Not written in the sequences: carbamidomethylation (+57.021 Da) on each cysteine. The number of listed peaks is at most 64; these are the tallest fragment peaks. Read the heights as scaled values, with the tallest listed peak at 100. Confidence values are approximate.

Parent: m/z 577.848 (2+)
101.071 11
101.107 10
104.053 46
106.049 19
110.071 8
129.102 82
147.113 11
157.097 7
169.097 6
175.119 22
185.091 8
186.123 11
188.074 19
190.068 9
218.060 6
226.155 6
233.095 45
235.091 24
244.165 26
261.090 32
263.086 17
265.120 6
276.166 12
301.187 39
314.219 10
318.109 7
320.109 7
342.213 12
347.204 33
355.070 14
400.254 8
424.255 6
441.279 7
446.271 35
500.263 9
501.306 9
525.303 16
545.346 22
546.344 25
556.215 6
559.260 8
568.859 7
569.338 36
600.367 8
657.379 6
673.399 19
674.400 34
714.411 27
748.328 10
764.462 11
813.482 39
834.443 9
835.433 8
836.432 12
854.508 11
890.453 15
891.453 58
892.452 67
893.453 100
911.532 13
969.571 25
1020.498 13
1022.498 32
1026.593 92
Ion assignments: a1 101.107 | y1-H2O 129.102 | y1 147.113 | b2-NH3 169.097 | b2 186.123 | y2-H2O 226.155 | y2 244.165 | y3 301.187 | a4 314.219 | b4 342.213 | y4 400.254 | b5-NH3 424.255 | b5 441.279 | y5 501.306 | parent-NH3 2+ 569.338 | y6 600.367 | y7 714.411 | y8 813.482 | b9 854.508 | b10 911.532 | y10 969.571 | y11 1026.593
Assignment: KGGVVNVTVGPK [0.99]
Monoisotopic mass: 1153.6819 Da
Share of listed intensity explained: 36%
Observed mass: 1153.681 Da
Stretches of unproven order: G3-V4

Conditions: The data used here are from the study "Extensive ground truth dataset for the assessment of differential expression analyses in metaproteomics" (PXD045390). Peptides were produced with trypsin as the protease. For these measurements the instrument was Orbitrap Exploris 480 and fragmentation was done by HCD.